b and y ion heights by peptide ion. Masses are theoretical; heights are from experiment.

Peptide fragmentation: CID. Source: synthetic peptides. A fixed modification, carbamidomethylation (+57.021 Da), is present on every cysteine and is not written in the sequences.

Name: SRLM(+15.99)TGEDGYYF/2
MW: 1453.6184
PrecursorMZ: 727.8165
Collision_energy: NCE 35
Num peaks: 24
244.140 19 b2
329.150 413 y2
357.224 10 b3
396.189 1 b7^2
482.214 7 b9^2
492.213 13 y3
504.260 103 b4
549.234 21 y4
563.745 137 b10^2
605.308 79 b5
645.277 999 b11^2
662.329 28 b6
664.261 48 y5
684.300 4 y11^2
791.372 139 b7
793.304 16 y6
850.325 27 y7
906.399 96 b8
951.373 68 y8
963.420 60 b9
1098.408 8 y9
1126.483 832 b10
1211.493 34 y10
1289.547 77 b11

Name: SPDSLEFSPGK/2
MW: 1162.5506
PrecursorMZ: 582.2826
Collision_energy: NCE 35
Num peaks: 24
185.092 93 b2
204.134 76 y2
268.147 1 y5^2
300.119 229 b3
301.187 609 y3
332.669 4 y6^2
387.151 196 b4
388.219 603 y4
389.211 98 y7^2
432.727 9 y8^2
490.240 36 y9^2
500.235 211 b5
535.287 594 y5
538.767 613 y10^2
629.278 251 b6
664.330 999 y6
776.346 220 b7
777.414 521 y7
863.378 280 b8
864.446 479 y8
960.431 24 b9
979.473 430 y9
1017.452 42 b10
1076.526 5 y10

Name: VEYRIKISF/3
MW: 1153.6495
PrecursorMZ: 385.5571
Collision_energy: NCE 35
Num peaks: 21
166.086 43 y1
229.118 94 b2
247.652 1 y4^2
253.118 20 y2
274.645 8 b4^2
304.194 2 y5^2
331.187 2 b5^2
366.202 4 y3
392.182 1 b3
395.235 1 b6^2
451.777 13 b7^2
463.777 667 y7^2
494.297 20 y4
495.293 82 b8^2
528.298 999 y8^2
548.283 2 b4
607.381 6 y5
661.367 1 b5
763.482 1 y6
789.462 2 b6
902.546 1 b7

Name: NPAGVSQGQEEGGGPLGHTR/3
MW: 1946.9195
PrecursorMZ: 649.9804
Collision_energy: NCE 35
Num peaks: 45
207.116 2 y3^2
212.103 49 b2
235.627 3 y4^2
276.167 16 y2
283.140 37 b3
292.169 1 y5^2
340.162 47 b4
340.696 47 y6^2
369.206 19 y7^2
397.717 19 y8^2
413.226 21 y3
426.228 46 y9^2
439.230 66 b5
470.247 57 y4
490.749 62 y10^2
526.262 17 b6
555.270 46 y11^2
583.331 12 y5
619.300 43 y12^2
654.321 4 b7
680.384 112 y6
711.840 133 y14^2
737.405 24 y7
755.356 559 y15^2
794.427 24 y8
804.890 186 y16^2
833.401 999 y17^2
836.887 16 b18^2
839.401 31 b9
851.448 61 y9
868.919 221 y18^2
887.411 10 b19^2
917.446 17 y19^2
968.443 12 b10
980.491 22 y10
1097.486 11 b11
1109.533 9 y11
1154.507 25 b12
1211.529 2 b13
1237.592 1 y12
1268.550 5 b14
1294.613 2 y13
1478.687 1 b16
1509.704 1 y15
1535.708 1 b17

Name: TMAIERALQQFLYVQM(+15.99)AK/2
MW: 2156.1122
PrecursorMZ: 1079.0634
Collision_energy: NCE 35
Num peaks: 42
304.133 6 b3
365.185 70 y3
417.217 12 b4
493.244 207 y4
507.774 25 b9^2
546.259 14 b5
571.803 115 b10^2
572.297 22 y9^2
592.312 209 y5
636.326 69 y10^2
645.337 146 b11^2
701.879 77 b12^2
702.360 236 b6
728.387 9 y12^2
755.376 417 y6
773.397 78 b7
783.411 155 b13^2
806.437 208 y13^2
832.945 4 b14^2
868.460 203 y7
870.959 56 y14^2
886.482 365 b8
927.501 52 y15^2
963.019 141 y16^2
970.492 233 b16^2
1006.011 56 b17^2
1014.540 503 b9
1015.528 461 y8
1028.540 31 y17^2
1142.599 411 b10
1143.587 380 y9
1271.645 160 y10
1289.667 411 b11
1384.729 73 y11
1402.751 999 b12
1455.766 50 y12
1565.814 760 b13
1611.868 20 y13
1664.883 821 b14
1740.910 10 y14
1792.941 244 b15
1939.977 39 b16

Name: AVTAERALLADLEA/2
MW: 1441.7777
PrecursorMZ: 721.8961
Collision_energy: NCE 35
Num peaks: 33
219.098 30 y2
272.160 7 b3
332.182 64 y3
343.198 5 b4
350.193 1 b7^2
406.735 1 b8^2
447.209 199 y4
463.277 21 b9^2
472.240 7 b5
486.280 2 y9^2
498.795 28 b10^2
518.246 225 y5
556.309 121 b11^2
586.320 5 y11^2
612.851 296 b12^2
628.341 62 b6
631.330 270 y6
636.843 27 y12^2
677.372 999 b13^2
686.378 18 y13^2
699.378 111 b7
744.414 38 y7
812.462 457 b8
815.451 20 y8
925.547 626 b9
971.552 15 y9
996.584 908 b10
1100.595 13 y10
1111.611 243 b11
1171.632 8 y11
1224.695 196 b12
1272.679 7 y12
1353.737 1 b13

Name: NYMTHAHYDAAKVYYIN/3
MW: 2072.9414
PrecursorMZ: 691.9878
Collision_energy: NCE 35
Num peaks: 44
246.145 21 y2
278.114 44 b2
324.134 4 b5^2
400.221 4 y6^2
409.154 46 b3
409.208 46 y3
428.182 41 b7^2
435.740 3 y7^2
471.258 3 y8^2
509.714 66 b8^2
510.202 66 b4
567.227 93 b9^2
572.271 17 y4
602.746 74 b10^2
610.303 104 y10^2
647.261 28 b5
671.340 44 y5
678.833 16 y11^2
702.312 28 b12^2
714.351 23 y12^2
718.298 18 b6
751.846 68 b13^2
782.881 60 y13^2
799.435 28 y6
833.378 400 b14^2
833.405 400 y14^2
855.357 47 b7
870.472 31 y7
898.925 503 y15^2
914.909 366 b15^2
941.509 46 y8
971.451 999 b16^2
980.457 22 y16^2
1018.420 17 b8
1056.536 45 y9
1133.447 14 b9
1204.484 15 b10
1219.599 20 y10
1275.521 45 b11
1356.658 4 y11
1403.616 2 b12
1427.695 2 y12
1665.748 1 b14
1665.802 1 y14

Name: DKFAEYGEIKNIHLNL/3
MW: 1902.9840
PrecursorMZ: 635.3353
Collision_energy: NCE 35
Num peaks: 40
244.129 46 b2
246.145 39 y2
296.142 7 b5^2
305.190 2 y5^2
359.229 29 y3
362.211 2 y6^2
377.674 1 b6^2
391.198 61 b3
406.185 3 b7^2
426.259 17 y7^2
462.235 26 b4
470.706 8 b8^2
482.801 137 y8^2
496.288 65 y4
527.248 12 b9^2
575.833 20 y10^2
609.372 23 y5
657.364 120 y11^2
721.886 81 y12^2
723.415 77 y6
754.341 22 b6
757.404 389 y13^2
773.388 214 b13^2
811.362 14 b7
829.930 264 b14^2
830.938 999 y14^2
851.510 58 y7
886.952 25 b15^2
894.986 3 y15^2
940.405 87 b8
964.594 14 y8
1053.489 34 b9
1093.636 3 y9
1150.658 7 y10
1181.584 3 b10
1295.627 2 b11
1313.721 3 y11
1408.711 1 b12
1442.764 1 y12
1513.801 1 y13

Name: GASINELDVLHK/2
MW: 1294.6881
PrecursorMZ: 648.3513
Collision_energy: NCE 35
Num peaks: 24
216.098 50 b3
284.172 119 y2
329.182 47 b4
397.256 192 y3
427.243 9 y7^2
443.225 18 b5
484.264 122 y8^2
496.324 276 y4
540.806 269 y9^2
572.267 46 b6
575.299 93 b11^2
584.322 580 y10^2
611.351 342 y5
619.841 41 y11^2
685.352 41 b7
724.435 389 y6
800.378 157 b8
853.478 321 y7
899.447 93 b9
967.521 999 y8
1012.531 91 b10
1080.605 50 y9
1149.590 256 b11
1167.637 72 y10

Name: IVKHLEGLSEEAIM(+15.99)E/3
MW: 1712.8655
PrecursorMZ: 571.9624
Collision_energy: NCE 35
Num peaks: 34
171.131 1 b3^2
213.160 6 b2
239.660 1 b4^2
295.096 155 y2
296.202 21 b5^2
341.255 1 b3
360.724 4 b6^2
389.235 2 b7^2
408.180 26 y3
445.777 17 b8^2
478.314 2 b4
479.217 14 y4
489.293 8 b9^2
553.814 10 b10^2
591.398 3 b5
608.260 5 y5
618.335 45 b11^2
653.854 108 b12^2
687.316 5 y12^2
710.396 593 b13^2
720.440 11 b6
751.364 14 y13^2
777.462 2 b7
783.913 999 b14^2
824.334 5 y7
890.546 7 b8
937.418 1 y8
977.578 2 b9
994.440 1 y9
1106.620 1 b10
1123.482 1 y10
1235.663 1 b11
1236.566 1 y11
1306.700 1 b12

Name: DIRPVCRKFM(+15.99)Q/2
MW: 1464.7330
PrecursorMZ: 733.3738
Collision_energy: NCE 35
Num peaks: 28
229.118 2 b2
291.174 1 b5^2
294.112 4 y2
363.192 3 y5^2
371.189 3 b6^2
385.219 39 b3
441.180 5 y3
443.207 5 y6^2
449.240 3 b7^2
482.272 5 b4
513.287 12 b8^2
541.268 15 y8^2
569.275 33 y4
581.341 10 b5
619.318 61 y9^2
660.339 77 b10^2
675.860 999 y10^2
725.376 69 y5
741.371 4 b6
885.407 4 y6
897.472 16 b7
984.475 5 y7
1025.567 7 b8
1081.528 78 y8
1172.636 4 b9
1237.629 1 y9
1319.671 31 b10
1350.713 1 y10

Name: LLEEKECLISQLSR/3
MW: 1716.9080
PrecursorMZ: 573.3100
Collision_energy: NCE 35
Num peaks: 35
175.119 17 y1
188.121 1 y3^2
227.175 86 b2
252.150 4 y4^2
262.151 37 y2
295.666 27 y5^2
352.208 28 y6^2
356.218 20 b3
375.235 85 y3
408.751 8 y7^2
451.718 18 b7^2
485.261 40 b4
503.294 64 y4
508.260 132 b8^2
553.287 27 y9^2
564.802 224 b9^2
590.326 367 y5
608.318 47 b10^2
613.356 13 b5
617.335 25 y10^2
672.347 62 b11^2
681.856 107 y11^2
703.410 100 y6
728.889 62 b12^2
742.398 112 b6
746.377 999 y12^2
772.405 58 b13^2
802.919 64 y13^2
816.494 15 y7
902.429 31 b7
976.524 4 y8
1015.513 88 b8
1105.567 3 y9
1128.597 28 b9
1215.629 2 b10

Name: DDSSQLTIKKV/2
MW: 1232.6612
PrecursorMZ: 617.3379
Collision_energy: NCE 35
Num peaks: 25
231.061 74 b2
246.181 184 y2
318.093 39 b3
351.250 12 y6^2
374.276 168 y3
405.125 17 b4
415.279 13 y7^2
458.795 75 y8^2
487.360 106 y4
494.751 12 b9^2
502.311 999 y9^2
533.184 58 b5
558.798 120 b10^2
559.824 497 y10^2
588.408 250 y5
646.268 87 b6
701.492 193 y6
747.316 71 b7
829.551 73 y7
860.400 89 b8
916.583 92 y8
988.495 24 b9
1003.615 54 y9
1116.589 33 b10
1118.642 4 y10